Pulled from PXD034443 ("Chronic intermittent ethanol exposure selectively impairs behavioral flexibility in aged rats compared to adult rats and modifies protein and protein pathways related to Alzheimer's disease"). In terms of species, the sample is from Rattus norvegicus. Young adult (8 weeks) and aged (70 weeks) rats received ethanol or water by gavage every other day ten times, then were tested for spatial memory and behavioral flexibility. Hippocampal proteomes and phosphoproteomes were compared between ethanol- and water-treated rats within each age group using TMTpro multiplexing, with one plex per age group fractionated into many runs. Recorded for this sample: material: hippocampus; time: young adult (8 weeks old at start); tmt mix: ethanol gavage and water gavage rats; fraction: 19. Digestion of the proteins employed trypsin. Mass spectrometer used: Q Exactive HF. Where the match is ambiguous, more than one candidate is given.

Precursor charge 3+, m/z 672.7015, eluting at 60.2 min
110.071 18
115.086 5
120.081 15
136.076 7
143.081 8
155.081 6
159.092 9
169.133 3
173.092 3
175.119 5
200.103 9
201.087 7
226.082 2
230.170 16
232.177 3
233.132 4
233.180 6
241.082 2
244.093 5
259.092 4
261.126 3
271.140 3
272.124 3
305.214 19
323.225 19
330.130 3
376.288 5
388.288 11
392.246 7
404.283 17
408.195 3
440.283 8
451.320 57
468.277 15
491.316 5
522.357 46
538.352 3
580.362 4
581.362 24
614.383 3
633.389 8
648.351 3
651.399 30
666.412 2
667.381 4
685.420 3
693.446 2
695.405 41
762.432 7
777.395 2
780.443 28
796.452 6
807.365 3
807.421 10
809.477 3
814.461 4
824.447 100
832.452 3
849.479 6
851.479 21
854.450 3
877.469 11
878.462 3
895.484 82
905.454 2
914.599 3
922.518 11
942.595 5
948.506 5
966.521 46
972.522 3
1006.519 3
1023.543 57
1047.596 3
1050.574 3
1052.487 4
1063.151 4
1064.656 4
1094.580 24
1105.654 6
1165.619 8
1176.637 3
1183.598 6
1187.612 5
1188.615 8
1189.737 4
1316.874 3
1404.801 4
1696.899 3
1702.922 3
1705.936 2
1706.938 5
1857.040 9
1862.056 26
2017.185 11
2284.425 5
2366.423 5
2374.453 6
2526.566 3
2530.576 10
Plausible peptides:
#1 [+304.2071]-YLNEAAGAAAEEAK[+304.2071] 99%
Modifications: a TMTpro tag on the N-terminus and a TMTpro tag on K14; Precursor error: +0.3 ppm; Share of listed intensity explained: 67%; Backbone bonds with an ion: 13 of 13; Residues whose order the peaks leave open: none
Peaks accounted for: 115.086 (internal AA-28) | 136.076 (imm(Y)) | 143.081 (internal AA) | 173.092 (internal EA-28) | 200.103 (internal AAG) | 201.087 (internal EA) | 226.082 (internal NE-18) | 241.082 (internal EE-18) | 244.093 (internal NE) | 259.092 (internal EE) | 271.140 (internal AAGA) | 272.124 (internal EAA) | 305.214 (tag ion) | 330.130 (internal AEE) | 440.283 (a1) | 451.320 (y1) | 468.277 (b1) | 522.357 (y2) | 581.362 (b2) | 633.389 (y3-18) | 651.399 (y3) | 695.405 (b3) | 762.432 (y4-18) | 780.443 (y4) | 796.452 (a4) | 807.421 (b4-17) | 824.447 (b4) | 851.479 (y5) | 877.469 (b5-18) | 878.462 (b5-17) | 895.484 (b5) | 922.518 (y6) | 948.506 (b6-18) | 966.521 (b6) | 1006.519 (b7-17) | 1023.543 (b7) | 1050.574 (y8) | 1094.580 (b8) | 1165.619 (b9)